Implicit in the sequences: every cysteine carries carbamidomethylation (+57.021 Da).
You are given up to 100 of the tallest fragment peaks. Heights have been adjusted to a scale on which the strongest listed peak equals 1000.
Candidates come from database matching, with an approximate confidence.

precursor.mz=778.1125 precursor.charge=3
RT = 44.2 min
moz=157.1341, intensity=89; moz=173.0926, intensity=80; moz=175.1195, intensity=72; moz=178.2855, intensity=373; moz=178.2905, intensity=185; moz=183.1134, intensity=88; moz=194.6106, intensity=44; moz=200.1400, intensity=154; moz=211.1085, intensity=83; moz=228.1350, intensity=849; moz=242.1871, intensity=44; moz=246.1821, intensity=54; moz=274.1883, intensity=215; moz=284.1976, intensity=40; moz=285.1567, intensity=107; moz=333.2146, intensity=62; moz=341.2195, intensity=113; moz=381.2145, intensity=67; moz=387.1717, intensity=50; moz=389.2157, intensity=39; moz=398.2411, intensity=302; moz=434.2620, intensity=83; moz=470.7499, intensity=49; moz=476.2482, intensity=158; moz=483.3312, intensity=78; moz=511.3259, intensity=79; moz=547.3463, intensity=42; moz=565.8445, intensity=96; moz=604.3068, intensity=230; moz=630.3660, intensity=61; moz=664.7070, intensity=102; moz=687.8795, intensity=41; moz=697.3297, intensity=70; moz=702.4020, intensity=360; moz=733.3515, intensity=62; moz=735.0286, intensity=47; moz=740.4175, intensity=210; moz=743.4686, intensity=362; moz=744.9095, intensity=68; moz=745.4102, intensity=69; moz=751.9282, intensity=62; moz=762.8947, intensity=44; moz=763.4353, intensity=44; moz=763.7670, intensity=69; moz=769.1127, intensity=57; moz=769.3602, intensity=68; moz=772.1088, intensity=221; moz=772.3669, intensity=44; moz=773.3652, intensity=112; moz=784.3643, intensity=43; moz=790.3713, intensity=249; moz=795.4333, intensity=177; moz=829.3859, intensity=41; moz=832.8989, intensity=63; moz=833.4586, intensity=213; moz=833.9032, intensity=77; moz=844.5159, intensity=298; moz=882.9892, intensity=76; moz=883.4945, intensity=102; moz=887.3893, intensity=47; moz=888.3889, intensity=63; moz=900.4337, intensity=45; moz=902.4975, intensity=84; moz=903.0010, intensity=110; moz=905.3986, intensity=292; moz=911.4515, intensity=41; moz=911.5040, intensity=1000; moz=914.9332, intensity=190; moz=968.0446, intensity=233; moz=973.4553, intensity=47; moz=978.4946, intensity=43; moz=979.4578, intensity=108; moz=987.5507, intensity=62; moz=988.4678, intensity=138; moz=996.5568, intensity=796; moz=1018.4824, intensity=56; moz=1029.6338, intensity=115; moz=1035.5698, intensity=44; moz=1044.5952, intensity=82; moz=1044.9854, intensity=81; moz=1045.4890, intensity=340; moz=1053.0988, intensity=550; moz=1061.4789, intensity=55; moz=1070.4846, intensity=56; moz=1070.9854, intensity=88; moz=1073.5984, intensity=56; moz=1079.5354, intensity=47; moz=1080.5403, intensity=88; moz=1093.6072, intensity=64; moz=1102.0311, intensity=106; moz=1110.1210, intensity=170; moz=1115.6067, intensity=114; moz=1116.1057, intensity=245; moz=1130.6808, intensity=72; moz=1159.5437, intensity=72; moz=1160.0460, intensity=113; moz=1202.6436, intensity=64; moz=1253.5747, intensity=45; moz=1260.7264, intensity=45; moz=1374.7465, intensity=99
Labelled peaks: 911.5040 [y17²⁺]; 228.1350 [b2]; 996.5568 [y19²⁺]; 1053.0988 [y20²⁺]; 743.4686 [y7]; 702.4020 [y20³⁺]; 398.2411 [b4]; 844.5159 [y8]; 968.0446 [y18²⁺]; 772.1088 [prec-H2O³⁺]; 833.4586 [y15²⁺]; 740.4175 [y21³⁺]; 795.4333 [b15²⁺]; 1110.1210 [y21²⁺]; 200.1400 [a2]; 1029.6338 [y10]; 341.2195 [b3]; 903.0010 [y17-H2O²⁺ 13C]; 285.1567 [internal NLG]; 883.4945 [y16²⁺ 13C]; 664.7070 [y19³⁺]; 1374.7465 [y13]; 565.8445 [y11²⁺]; 902.4975 [y17-H2O²⁺]; 211.1085 [b2-NH3]; 434.2620 [y4]; 1044.5952 [y20-NH3²⁺]; 511.3259 [b5]; 483.3312 [a5]; 882.9892 [y16²⁺]; 1130.6808 [y11]; 745.4102 [b14²⁺ 13C]; 744.9095 [b14²⁺]; 381.2145 [b4-NH3]; 1202.6436 [b11]; 1093.6072 [b21²⁺]; 333.2146 [y3]; 987.5507 [y19-H2O²⁺]; 751.9282 [y14²⁺]; 630.3660 [y12²⁺]; 1073.5984 [b10]; 246.1821 [y2]; 1035.5698 [b20-NH3²⁺]; 547.3463 [y5]; 687.8795 [y13²⁺]; 284.1976 [internal LGI]
Rank 1: INLGIGVYKDETGKTPVLTSVK, probability 99%
PTMs: none; Chemical formula: C105H178N26O33; Monoisotopic mass: 2331.3050 Da; Matched intensity: 61%; Bonds covered: 19 of 21; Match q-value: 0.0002; Protein match: Aspartate aminotransferase (aspC, P00509); Residues: 29-50
Likely interfering peptide: ATVDKPCPVNMTNHVYFNLDGEQSDVR (4+), giving 173.0926 [b2]; 175.1195 [y1]; 274.1883 [y2]; 389.2157 [y3]; 476.2482 [y4]; 604.3068 [y5]; 733.3515 [y6]; 772.3669 [b7]; 790.3713 [y7]; 905.3986 [y8]; 1018.4824 [y9]

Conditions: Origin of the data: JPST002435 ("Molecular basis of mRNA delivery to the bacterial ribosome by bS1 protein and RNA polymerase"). Taxonomy: Escherichia coli. Experimental condition: fraction: peptide SEC fraction 7. Digest: trypsin. Fragmentation was carried out by HCD, with Orbitrap Fusion Lumos as the instrument.